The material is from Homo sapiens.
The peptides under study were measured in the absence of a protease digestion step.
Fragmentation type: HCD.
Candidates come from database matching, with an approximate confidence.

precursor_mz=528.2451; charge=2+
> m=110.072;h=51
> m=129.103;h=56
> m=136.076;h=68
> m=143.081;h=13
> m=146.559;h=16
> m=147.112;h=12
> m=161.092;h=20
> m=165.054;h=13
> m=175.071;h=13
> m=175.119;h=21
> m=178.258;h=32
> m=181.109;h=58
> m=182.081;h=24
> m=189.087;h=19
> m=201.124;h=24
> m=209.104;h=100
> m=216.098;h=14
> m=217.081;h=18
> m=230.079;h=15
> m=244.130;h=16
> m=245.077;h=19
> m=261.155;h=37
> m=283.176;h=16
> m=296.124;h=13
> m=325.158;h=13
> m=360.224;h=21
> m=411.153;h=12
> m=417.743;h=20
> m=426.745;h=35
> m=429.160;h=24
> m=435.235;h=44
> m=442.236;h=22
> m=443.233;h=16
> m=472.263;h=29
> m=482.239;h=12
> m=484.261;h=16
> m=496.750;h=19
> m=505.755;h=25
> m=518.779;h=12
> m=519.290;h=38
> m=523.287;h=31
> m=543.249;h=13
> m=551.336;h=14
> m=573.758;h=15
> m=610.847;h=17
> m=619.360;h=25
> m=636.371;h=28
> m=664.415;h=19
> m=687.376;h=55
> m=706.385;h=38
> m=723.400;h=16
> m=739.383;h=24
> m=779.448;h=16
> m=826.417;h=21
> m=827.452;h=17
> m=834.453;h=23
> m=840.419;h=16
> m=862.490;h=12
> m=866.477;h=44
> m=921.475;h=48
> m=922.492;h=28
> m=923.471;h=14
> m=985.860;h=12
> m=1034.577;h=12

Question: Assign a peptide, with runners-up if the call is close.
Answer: DNSCIYVNK
Certainty: confident

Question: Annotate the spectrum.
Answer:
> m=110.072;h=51 [unassigned]
> m=129.103;h=56 [y1-H2O]
> m=136.076;h=68 [immonium Y]
> m=143.081;h=13 [unassigned]
> m=146.559;h=16 [unassigned]
> m=147.112;h=12 [y1]
> m=161.092;h=20 [unassigned]
> m=165.054;h=13 [unassigned]
> m=175.071;h=13 [unassigned]
> m=175.119;h=21 [unassigned]
> m=178.258;h=32 [unassigned]
> m=181.109;h=58 [unassigned]
> m=182.081;h=24 [unassigned]
> m=189.087;h=19 [unassigned]
> m=201.124;h=24 [unassigned]
> m=209.104;h=100 [unassigned]
> m=216.098;h=14 [unassigned]
> m=217.081;h=18 [unassigned]
> m=230.079;h=15 [b2]
> m=244.130;h=16 [y2-NH3]
> m=245.077;h=19 [unassigned]
> m=261.155;h=37 [y2]
> m=283.176;h=16 [unassigned]
> m=296.124;h=13 [unassigned]
> m=325.158;h=13 [unassigned]
> m=360.224;h=21 [y3]
> m=411.153;h=12 [unassigned]
> m=417.743;h=20 [unassigned]
> m=426.745;h=35 [unassigned]
> m=429.160;h=24 [unassigned]
> m=435.235;h=44 [unassigned]
> m=442.236;h=22 [unassigned]
> m=443.233;h=16 [unassigned]
> m=472.263;h=29 [unassigned]
> m=482.239;h=12 [unassigned]
> m=484.261;h=16 [unassigned]
> m=496.750;h=19 [unassigned]
> m=505.755;h=25 [unassigned]
> m=518.779;h=12 [unassigned]
> m=519.290;h=38 [unassigned]
> m=523.287;h=31 [y4]
> m=543.249;h=13 [unassigned]
> m=551.336;h=14 [unassigned]
> m=573.758;h=15 [unassigned]
> m=610.847;h=17 [unassigned]
> m=619.360;h=25 [unassigned]
> m=636.371;h=28 [y5]
> m=664.415;h=19 [unassigned]
> m=687.376;h=55 [unassigned]
> m=706.385;h=38 [unassigned]
> m=723.400;h=16 [unassigned]
> m=739.383;h=24 [y6]
> m=779.448;h=16 [unassigned]
> m=826.417;h=21 [y7]
> m=827.452;h=17 [unassigned]
> m=834.453;h=23 [unassigned]
> m=840.419;h=16 [unassigned]
> m=862.490;h=12 [unassigned]
> m=866.477;h=44 [unassigned]
> m=921.475;h=48 [unassigned]
> m=922.492;h=28 [unassigned]
> m=923.471;h=14 [unassigned]
> m=985.860;h=12 [unassigned]
> m=1034.577;h=12 [unassigned]

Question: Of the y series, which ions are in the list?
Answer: y1, y2, y3, y4, y5, y6 and y7.

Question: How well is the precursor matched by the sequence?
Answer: Compared with the calculated m/z (528.2449), the error amounts to +0.3 ppm.